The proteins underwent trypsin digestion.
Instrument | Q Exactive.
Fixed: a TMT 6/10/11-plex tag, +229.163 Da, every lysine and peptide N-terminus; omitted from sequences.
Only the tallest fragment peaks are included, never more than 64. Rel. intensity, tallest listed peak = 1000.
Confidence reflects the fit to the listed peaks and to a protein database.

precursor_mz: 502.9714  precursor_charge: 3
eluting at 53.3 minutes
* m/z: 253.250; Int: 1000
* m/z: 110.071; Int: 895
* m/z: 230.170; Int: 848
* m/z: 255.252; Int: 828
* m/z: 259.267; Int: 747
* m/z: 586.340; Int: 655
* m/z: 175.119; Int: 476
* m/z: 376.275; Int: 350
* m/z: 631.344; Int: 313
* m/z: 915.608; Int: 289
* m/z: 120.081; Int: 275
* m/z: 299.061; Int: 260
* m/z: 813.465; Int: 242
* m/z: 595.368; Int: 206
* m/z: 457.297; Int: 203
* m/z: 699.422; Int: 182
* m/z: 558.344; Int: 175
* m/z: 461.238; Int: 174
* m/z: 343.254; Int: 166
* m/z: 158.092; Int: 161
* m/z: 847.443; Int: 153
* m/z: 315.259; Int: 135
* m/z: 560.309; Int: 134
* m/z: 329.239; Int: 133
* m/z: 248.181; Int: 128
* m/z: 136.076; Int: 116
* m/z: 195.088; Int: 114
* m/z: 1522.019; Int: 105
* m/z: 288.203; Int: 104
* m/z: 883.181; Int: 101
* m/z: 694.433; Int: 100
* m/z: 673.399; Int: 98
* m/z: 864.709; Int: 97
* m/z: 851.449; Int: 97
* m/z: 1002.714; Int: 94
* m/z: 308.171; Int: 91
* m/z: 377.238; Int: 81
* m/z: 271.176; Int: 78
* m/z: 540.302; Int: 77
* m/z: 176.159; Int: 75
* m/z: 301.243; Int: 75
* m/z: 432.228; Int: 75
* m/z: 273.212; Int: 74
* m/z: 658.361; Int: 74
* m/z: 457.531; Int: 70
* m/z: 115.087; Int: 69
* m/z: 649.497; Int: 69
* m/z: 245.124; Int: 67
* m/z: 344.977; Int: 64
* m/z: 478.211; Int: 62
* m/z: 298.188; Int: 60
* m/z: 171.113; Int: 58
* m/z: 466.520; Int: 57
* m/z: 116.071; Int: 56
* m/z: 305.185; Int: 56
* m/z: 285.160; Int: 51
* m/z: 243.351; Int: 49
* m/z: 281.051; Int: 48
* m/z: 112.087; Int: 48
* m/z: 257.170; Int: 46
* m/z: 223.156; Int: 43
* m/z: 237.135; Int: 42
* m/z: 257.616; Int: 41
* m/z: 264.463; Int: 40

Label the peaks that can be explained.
{"110.071": "immonium H", "112.087": "immonium R-17", "158.092": "y1-17", "175.119": "y1", "230.170": "tag ion", "271.176": "y2-17", "288.203": "y2", "298.188": "y5^2", "308.171": "int(HGL)", "315.259": "a1", "343.254": "b1", "457.297": "b2", "558.344": "a3", "586.340": "b3", "595.368": "y5", "694.433": "y6", "699.422": "b4", "813.465": "b5"}

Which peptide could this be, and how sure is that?
INELNVHGLLR, confident

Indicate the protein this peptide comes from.
4a-hydroxytetrahydrobiopterin dehydratase (KIW84_024639, A0A9D4YIG6, Pisum sativum), residues 173 to 183.

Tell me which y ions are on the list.
y1, y2, y5 and y6.